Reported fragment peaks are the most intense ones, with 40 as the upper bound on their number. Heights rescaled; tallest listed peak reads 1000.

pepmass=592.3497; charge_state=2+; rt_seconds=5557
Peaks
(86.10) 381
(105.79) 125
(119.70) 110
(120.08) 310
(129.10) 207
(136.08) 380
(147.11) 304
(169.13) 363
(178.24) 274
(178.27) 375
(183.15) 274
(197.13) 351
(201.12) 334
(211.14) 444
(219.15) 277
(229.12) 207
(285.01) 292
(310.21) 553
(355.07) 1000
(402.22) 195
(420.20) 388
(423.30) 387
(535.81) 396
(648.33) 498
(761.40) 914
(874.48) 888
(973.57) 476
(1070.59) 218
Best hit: LPVLILDN[Deamidated]GTK 90%
Formula: C54H94N12O17 | Theoretical neutral mass: 1182.6860 Da | Mass error: -1.0 ppm | Bonds covered: 7 of 10 | Neutral mass: 1182.685 Da | Residues whose order the peaks leave open: L6-D7, N8-T10
Matched peaks: 86.10 imm. L/I, 147.11 y(1), 169.13 internal PV-CO, 183.15 a(2), 197.13 internal PV, 201.12 internal LD-CO, 211.14 b(2), 229.12 internal LD, 310.21 b(3), 420.20 y(4), 423.30 b(4), 535.81 y(10) 2+, 648.33 y(6), 761.40 y(7), 874.48 y(8), 973.57 y(9), 1070.59 y(10)

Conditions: Sample details: organism: Saccharomyces cerevisiae. Proteins were proteolysed with trypsin. Peptides were fragmented with HCD.